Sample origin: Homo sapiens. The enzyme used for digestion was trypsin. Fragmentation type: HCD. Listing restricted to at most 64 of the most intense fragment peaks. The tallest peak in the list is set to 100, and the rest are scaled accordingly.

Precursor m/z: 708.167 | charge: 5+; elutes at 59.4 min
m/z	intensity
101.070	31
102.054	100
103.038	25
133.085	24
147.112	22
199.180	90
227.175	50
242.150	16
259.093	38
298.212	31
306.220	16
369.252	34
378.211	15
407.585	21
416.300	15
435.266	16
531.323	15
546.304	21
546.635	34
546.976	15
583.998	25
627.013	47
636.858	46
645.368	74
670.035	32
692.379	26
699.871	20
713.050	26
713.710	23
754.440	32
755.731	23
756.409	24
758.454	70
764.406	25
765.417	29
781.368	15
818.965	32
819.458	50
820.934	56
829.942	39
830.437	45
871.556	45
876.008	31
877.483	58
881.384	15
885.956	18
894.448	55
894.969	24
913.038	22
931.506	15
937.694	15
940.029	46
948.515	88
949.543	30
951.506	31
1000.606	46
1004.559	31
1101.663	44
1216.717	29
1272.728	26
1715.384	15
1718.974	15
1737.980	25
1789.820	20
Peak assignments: [(101.07, "Q immonium"), (102.05, "E immonium"), (147.11, "y1"), (416.30, "y3"), (531.32, "y4"), (546.30, "b13+++"), (546.64, "b13+++ isotope"), (584.00, "b14+++"), (627.01, "b15+++"), (636.86, "y11++"), (645.37, "y5"), (670.04, "b16+++"), (692.38, "y12-NH3++"), (713.05, "b17+++"), (754.44, "b12++"), (755.73, "b18+++"), (756.41, "y13-H2O++"), (758.45, "y6"), (765.42, "y13++"), (820.93, "y14-H2O++"), (829.94, "y14++"), (830.44, "y14++ isotope"), (871.56, "y7"), (894.45, "y15++"), (931.51, "b15-NH3++"), (940.03, "b15++")]
Suggested sequence: [Acetyl]-RRLEARIAQLEEELEEEQGNTELINDRLK
Match probability: 90%
PTMs: acetylation on the N-terminus; Elemental formula: C148H250N46O54; Share of listed intensity explained: 47%; Taxon: Homo sapiens